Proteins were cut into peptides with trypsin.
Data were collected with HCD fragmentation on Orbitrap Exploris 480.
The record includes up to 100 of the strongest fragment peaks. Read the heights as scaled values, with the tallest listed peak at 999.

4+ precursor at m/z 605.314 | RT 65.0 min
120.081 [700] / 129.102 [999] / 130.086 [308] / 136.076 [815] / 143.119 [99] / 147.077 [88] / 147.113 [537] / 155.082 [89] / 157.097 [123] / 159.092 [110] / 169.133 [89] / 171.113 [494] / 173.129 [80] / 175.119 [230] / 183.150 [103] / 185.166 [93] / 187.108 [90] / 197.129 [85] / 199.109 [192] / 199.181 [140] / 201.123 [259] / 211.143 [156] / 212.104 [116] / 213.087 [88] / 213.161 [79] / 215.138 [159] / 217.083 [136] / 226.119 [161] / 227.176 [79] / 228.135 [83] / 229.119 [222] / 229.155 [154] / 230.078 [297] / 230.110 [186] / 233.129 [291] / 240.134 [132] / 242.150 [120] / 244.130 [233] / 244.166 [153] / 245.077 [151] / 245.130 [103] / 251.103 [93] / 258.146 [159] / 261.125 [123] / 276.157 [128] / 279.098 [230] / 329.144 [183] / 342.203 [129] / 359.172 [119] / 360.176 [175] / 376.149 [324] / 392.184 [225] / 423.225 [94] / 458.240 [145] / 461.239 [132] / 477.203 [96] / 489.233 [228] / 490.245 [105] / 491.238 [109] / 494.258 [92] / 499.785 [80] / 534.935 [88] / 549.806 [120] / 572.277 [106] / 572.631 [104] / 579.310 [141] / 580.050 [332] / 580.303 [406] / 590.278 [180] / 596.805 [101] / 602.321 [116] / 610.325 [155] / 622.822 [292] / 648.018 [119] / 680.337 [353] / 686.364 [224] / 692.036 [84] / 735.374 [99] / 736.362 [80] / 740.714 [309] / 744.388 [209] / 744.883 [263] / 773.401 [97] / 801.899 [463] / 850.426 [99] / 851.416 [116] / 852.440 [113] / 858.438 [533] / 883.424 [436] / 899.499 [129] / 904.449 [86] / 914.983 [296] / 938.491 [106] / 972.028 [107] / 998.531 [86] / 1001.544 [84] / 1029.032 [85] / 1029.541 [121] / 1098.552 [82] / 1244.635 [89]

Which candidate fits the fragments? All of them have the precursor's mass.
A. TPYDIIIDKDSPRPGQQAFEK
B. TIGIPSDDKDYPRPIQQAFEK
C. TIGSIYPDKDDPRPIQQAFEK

TPYDIIIDKDSPRPGQQAFEK (A).

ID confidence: 0.99
Ions assigned: Imm-F (120.081); y1-H2O (129.102); y1-NH3 (130.086); Imm-Y (136.076); y1 (147.113); int. PG (155.082); a2 (171.113); b2 (199.109); int. II-CO (199.181); int. DI-CO (201.123); int. II (227.176); int. DI (229.119); int. PY-CO (233.129); int. DK (244.130); int. YD-CO (251.103); y2-H2O (258.146); int. PY (261.125); y2 (276.157); int. YD (279.098); int. DII (342.203); int. PYD (376.149); int. YDI (392.184); y3 (423.225); b4 (477.203); int. PYDI (489.233); y4 (494.258); y14(3+) (534.935); b5-H2O (572.277); y15(3+) (572.631); y10(2+) (579.310); y20(4+) (580.050); y20(4+) M+1 (580.303); b5 (590.278); int. PYDII (602.321); y16(3+) (610.325); y11(2+) (622.822); y17(3+) (648.018); y12(2+) (680.337); y18(3+) (686.364); y13-H2O(2+) (735.374); y19(3+) (740.714); y13(2+) (744.388); y13(2+) M+1 (744.883); y14(2+) (801.899); y15(2+) (858.438); y8 (904.449); y16(2+) (914.983); y18(2+) (1029.032); y18(2+) M+1 (1029.541); y11 (1244.635)